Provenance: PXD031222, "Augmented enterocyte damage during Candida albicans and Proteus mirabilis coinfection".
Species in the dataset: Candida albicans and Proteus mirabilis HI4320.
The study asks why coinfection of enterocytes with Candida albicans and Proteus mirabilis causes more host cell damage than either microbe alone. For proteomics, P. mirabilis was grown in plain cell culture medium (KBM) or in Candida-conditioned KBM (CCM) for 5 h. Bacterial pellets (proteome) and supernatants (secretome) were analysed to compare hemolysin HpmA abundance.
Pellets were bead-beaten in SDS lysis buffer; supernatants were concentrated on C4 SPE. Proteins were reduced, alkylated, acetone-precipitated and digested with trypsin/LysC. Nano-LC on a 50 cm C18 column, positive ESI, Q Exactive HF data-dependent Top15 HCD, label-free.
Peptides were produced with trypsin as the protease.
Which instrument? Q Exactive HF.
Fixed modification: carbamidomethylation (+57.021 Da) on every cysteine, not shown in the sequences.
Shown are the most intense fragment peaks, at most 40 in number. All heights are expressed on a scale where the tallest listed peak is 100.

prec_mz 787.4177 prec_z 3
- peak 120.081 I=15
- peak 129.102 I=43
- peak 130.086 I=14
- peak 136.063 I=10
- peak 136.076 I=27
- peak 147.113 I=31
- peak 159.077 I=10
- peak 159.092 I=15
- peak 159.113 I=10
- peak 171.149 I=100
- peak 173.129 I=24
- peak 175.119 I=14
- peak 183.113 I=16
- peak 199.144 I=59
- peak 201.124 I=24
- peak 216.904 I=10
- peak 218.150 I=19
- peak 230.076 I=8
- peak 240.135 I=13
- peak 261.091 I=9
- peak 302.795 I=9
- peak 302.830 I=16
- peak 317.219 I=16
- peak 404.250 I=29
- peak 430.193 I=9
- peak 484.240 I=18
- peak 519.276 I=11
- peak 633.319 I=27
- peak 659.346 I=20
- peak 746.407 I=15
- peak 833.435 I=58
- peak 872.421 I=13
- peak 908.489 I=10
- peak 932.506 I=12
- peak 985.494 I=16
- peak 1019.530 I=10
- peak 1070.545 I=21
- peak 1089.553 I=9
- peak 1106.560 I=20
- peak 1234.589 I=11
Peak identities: 147.11 y1, 218.15 y2, 317.22 y3, 159.11 y3++, 404.25 y4, 519.28 y5, 633.32 y6, 746.41 y7, 833.44 y8, 932.51 y9, 1019.53 y10, 1106.56 y11, 199.14 b2, 1070.55 b10, 129.10 y1-H2O, 130.09 y1-NH3, 201.12 y2-NH3, 171.15 a2, 159.08 GT internal, 230.08 ND internal, 261.09 ME internal, 430.19 SIND internal, 484.24 PLGTD internal
Proposed sequence: VVMEKPLGTDLASSVSINDSVAK (prob. 99%)
Modified residues: none | Elemental formula: C101H174N26O36S | Calculated monoisotopic mass: 2359.2305 Da | Precursor error: +0.3 ppm | Cleavages seen: 13 of 22 | Source protein: Glucose-6-phosphate 1-dehydrogenase (zwf, B4EVU4)